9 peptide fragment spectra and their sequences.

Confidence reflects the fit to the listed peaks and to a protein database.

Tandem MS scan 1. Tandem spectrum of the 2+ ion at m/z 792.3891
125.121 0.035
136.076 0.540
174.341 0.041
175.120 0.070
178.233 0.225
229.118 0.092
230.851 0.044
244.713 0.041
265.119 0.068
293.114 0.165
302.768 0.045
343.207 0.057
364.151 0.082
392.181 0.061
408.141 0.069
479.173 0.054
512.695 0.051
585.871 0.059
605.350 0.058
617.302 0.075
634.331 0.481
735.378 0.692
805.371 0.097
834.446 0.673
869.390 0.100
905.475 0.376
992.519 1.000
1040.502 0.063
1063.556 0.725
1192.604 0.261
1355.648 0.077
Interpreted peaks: 175.120 -> y1 +R | 634.331 -> y5 | 735.378 -> y6 +T | 834.446 -> y7 +V | 905.475 -> y8 +A | 992.519 -> y9 +S | 1063.556 -> y10 +A | 1192.604 -> y11 +E | 1355.648 -> y12 +Y | 229.118 -> b2 +LD | 392.181 -> b3 +Y | 617.302 -> y5-17 | 265.119 -> internal YE-28 | 293.114 -> internal YE | 364.151 -> internal YEA | 408.141 -> internal DYE | 136.076 -> Y immonium
Candidate sequences:
* LDYEASAVTPQSFR (99%)
Formula: C70H106N18O24
Error: +0.6 ppm
Cleavages seen: 9 of 13
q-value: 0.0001

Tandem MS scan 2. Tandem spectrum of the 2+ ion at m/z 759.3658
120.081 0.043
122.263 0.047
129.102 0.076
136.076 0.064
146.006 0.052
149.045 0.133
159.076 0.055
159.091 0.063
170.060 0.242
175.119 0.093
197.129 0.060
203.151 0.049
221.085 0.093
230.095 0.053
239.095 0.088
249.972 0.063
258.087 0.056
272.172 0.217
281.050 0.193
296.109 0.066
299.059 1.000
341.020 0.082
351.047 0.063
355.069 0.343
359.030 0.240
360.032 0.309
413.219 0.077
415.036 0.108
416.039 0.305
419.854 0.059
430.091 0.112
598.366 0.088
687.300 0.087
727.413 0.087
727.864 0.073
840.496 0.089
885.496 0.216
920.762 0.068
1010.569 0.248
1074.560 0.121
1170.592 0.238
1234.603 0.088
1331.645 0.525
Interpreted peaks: 175.119 -> y1 +R | 272.172 -> y2 +P | 598.366 -> y5 +NVL | 727.413 -> y6 +E | 840.496 -> y7 +L | 1074.560 -> y9 +SM(+15.99) | 1234.603 -> y10 +C(+57.02) | 1331.645 -> y11 +P | 1010.569 -> y9-64 | 1170.592 -> y10-64 | 159.091 -> W immonium
Candidate sequences:
* WPC(+57.02)SM(+15.99)LENVLPR (99%)
Formula: C66H104N18O19S2
Error: +0.3 ppm
Cleavages seen: 8 of 11
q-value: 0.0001

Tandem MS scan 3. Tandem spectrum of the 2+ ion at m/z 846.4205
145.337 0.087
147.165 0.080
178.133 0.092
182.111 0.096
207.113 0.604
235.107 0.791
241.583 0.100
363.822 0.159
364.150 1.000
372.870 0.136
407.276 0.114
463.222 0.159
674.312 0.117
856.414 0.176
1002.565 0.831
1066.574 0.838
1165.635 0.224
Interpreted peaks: 856.414 -> y8 | 1066.574 -> y10 +PI | 235.107 -> b2 +SF | 364.150 -> b3 +E | 463.222 -> b4 +V | 1002.565 -> y10-64 | 207.113 -> a2
Candidate sequences:
* SFEVYPIGSSAM(+15.99)FLK (90%)
Formula: C79H118N16O23S
Error: -0.7 ppm
Cleavages seen: 5 of 14
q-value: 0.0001

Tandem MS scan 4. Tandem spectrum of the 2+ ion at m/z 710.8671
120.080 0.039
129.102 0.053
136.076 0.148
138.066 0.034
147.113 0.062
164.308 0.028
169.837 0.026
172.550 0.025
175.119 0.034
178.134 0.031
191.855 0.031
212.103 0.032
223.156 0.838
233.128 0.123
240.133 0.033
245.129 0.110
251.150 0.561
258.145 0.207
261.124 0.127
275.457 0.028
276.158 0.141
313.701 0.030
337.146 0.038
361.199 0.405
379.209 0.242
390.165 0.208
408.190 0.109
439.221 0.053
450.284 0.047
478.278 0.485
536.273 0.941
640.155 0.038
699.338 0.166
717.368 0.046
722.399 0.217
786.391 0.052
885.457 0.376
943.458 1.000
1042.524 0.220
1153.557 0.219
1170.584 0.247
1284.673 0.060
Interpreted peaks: 147.113 -> y1 +K | 276.158 -> y2 +E | 439.221 -> y3 +Y | 536.273 -> y4 +P | 699.338 -> y5 +Y | 943.458 -> y7 +PF | 1042.524 -> y8 +V | 1170.584 -> y9 +Q | 251.150 -> b2 +HI | 379.209 -> b3 +Q | 478.278 -> b4 +V | 722.399 -> b6 +PF | 885.457 -> b7 +Y | 129.102 -> y1-18 | 258.145 -> y2-18 | 1153.557 -> y9-17 | 361.199 -> b3-18 | 223.156 -> a2 | 450.284 -> a4 | 233.128 -> internal YP-28 | 245.129 -> internal PF | 261.124 -> internal YP | 390.165 -> internal PYE | 408.190 -> internal PFY | 120.080 -> F immonium | 136.076 -> Y immonium
Candidate sequences:
* HIQVPFYPYEK (99%)
Formula: C70H97N15O17
Error: +0.7 ppm
Cleavages seen: 8 of 10
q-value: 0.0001

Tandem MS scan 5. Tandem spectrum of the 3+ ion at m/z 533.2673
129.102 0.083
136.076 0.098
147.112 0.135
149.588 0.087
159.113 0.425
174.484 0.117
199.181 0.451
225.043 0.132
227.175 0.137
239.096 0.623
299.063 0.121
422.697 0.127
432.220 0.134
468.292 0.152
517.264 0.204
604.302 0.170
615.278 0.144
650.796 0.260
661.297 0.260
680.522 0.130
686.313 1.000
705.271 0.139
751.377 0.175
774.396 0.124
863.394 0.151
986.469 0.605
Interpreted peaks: 432.220 -> y4 | 986.469 -> y9 | 615.278 -> y12^2+ +GAD | 650.796 -> y13^2+ +A | 686.313 -> y14^2+ +A | 227.175 -> b2 +LL | 199.181 -> a2
Candidate sequences:
* LLAAGADPDRADAEGR (90%)
Formula: C65H108N22O25
Error: -3.5 ppm
Cleavages seen: 5 of 15
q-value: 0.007

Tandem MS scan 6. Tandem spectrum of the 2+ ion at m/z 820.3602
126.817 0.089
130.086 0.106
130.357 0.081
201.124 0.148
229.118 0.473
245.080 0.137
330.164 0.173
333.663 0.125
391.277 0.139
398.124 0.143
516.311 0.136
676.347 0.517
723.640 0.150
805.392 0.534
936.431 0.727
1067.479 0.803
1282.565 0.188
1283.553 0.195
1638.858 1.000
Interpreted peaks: 516.311 -> y4 | 676.347 -> y5 +C(+57.02) | 805.392 -> y6 +E | 936.431 -> y7 +M | 1067.479 -> y8 +M | 1282.565 -> y10 +SQ | 229.118 -> b2 +LD | 130.086 -> y1-17 | 201.124 -> a2 | 330.164 -> a3 | 245.080 -> internal DE
Candidate sequences:
* LDESQMMEC(+57.02)QQLK (99%)
Formula: C65H110N18O25S3
Error: +0.4 ppm
Cleavages seen: 7 of 12
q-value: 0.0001

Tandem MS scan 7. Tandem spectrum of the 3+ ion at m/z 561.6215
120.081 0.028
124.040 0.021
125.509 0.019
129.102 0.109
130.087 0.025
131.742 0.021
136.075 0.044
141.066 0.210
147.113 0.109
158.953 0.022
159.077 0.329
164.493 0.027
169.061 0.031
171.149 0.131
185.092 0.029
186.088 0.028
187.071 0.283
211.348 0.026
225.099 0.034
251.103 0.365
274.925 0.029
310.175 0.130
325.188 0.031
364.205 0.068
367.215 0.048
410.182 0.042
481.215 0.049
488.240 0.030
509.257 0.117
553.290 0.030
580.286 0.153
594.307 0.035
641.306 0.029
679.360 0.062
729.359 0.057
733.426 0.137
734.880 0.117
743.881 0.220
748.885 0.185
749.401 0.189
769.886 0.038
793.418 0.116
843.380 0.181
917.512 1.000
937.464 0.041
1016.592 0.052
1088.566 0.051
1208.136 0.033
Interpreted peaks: 147.113 -> y1 +K | 310.175 -> y2 +Y | 733.426 -> y6 | 367.215 -> y6^2+ | 917.512 -> y8 +PS | 1016.592 -> y9 +V | 748.885 -> y14^2+ | 187.071 -> b2 +GE | 129.102 -> y1-18 | 130.087 -> y1-17 | 169.061 -> b2-18 | 159.077 -> a2 | 185.092 -> internal PS | 186.088 -> internal AN | 225.099 -> internal SH | 325.188 -> internal PNI | 136.075 -> Y immonium
Candidate sequences:
* GEANASHVPSPNIVYK (90%)
Formula: C74H115N21O24
Error: +0.2 ppm
Cleavages seen: 6 of 15
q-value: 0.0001

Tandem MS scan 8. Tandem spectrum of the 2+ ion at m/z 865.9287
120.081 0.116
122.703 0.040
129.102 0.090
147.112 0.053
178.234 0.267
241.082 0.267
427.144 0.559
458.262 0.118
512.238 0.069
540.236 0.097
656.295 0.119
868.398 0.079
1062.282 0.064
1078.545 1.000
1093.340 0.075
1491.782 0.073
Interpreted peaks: 147.112 -> y1 +K | 868.398 -> y7 | 241.082 -> b2 +(-17.03)-QE | 427.144 -> b4 +EG | 540.236 -> b5 +L | 1078.545 -> b10 | 129.102 -> y1-18 | 512.238 -> a5
Candidate sequences:
* (-17.03)-QEEGLLPLNTDDIYK (90%)
Formula: C77H119N17O28
Error: +1.0 ppm
Cleavages seen: 6 of 14
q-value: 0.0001

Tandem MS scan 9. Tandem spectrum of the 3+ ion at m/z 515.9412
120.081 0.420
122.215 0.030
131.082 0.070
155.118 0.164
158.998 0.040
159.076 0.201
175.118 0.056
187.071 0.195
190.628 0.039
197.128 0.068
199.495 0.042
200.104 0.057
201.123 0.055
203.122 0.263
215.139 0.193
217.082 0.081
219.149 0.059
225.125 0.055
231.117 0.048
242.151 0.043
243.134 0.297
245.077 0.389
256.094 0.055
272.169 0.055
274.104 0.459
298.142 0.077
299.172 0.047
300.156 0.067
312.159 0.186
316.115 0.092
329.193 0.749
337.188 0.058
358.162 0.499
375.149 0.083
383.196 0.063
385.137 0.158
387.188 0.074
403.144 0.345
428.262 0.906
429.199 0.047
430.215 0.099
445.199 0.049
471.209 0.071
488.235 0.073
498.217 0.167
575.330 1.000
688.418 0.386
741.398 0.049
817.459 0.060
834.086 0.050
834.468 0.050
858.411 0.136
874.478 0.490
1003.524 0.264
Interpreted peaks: 175.118 -> y1 +R | 272.169 -> y2 +P | 329.193 -> y3 +G | 428.262 -> y4 +V | 575.330 -> y5 +F | 688.418 -> y6 +L | 817.459 -> y7 +E | 874.478 -> y8 +G | 1003.524 -> y9 +E | 231.117 -> b2 +VM | 430.215 -> b5 +AGA | 858.411 -> b9 | 203.122 -> a2 | 159.076 -> internal EG-28 | 187.071 -> internal EG | 200.104 -> internal AGA | 215.139 -> internal LE-28 | 225.125 -> internal LE-18 | 242.151 -> internal GAL | 243.134 -> internal LE | 300.156 -> internal LEG | 316.115 -> internal EGE | 429.199 -> internal LEGE | 120.081 -> F immonium
Candidate sequences:
* VMAGALEGELFVGPR (99%)
Formula: C69H112N18O20S
Error: -0.2 ppm
Cleavages seen: 11 of 14
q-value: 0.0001

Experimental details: The study covers Spodoptera frugiperda and Trichoplusia ni. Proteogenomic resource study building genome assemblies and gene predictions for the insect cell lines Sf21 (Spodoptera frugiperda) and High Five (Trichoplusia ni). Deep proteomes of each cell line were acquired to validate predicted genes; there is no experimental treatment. Protein digestion was performed with trypsin. Fragment m/z values are singly charged equivalents where a charge could be assigned, and as recorded otherwise.